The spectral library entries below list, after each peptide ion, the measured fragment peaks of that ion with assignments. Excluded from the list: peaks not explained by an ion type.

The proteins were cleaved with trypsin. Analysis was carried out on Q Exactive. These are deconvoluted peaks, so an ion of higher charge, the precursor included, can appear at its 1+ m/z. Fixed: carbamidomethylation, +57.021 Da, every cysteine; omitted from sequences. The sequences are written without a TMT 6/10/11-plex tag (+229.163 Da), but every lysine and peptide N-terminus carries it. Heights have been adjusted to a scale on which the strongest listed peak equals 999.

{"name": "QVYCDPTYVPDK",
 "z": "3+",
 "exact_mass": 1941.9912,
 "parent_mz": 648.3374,
 "masses": [133.04, 136.08, 171.11, 181.10, 185.09, 199.11, 213.09, 230.17, 276.06, 330.23, 344.22, 358.23, 376.28, 429.30, 439.13, 457.30, 491.30, 588.36, 592.37, 620.36, 687.42, 752.40, 780.39, 850.49, 895.42, 1065.52, 1075.51, 1093.52],
 "heights": [55, 759, 63, 130, 34, 45, 29, 550, 58, 66, 18, 300, 720, 68, 23, 419, 263, 999, 49, 295, 71, 60, 149, 18, 739, 34, 200, 65],
 "annotation": ["Imm-C(cam)", "Imm-Y", "int PT-CO", "int PT-H2O", "int DP-CO", "int PT", "int DP", "intact tag", "int CD", "a1", "y4²⁺", "b1", "y1", "a2", "int YCD", "b2", "y2", "y3", "a3", "b3", "y4", "a4", "b4", "y5", "b5", "a7", "b7-H2O", "b7"]}
ID confidence: very strong, 99%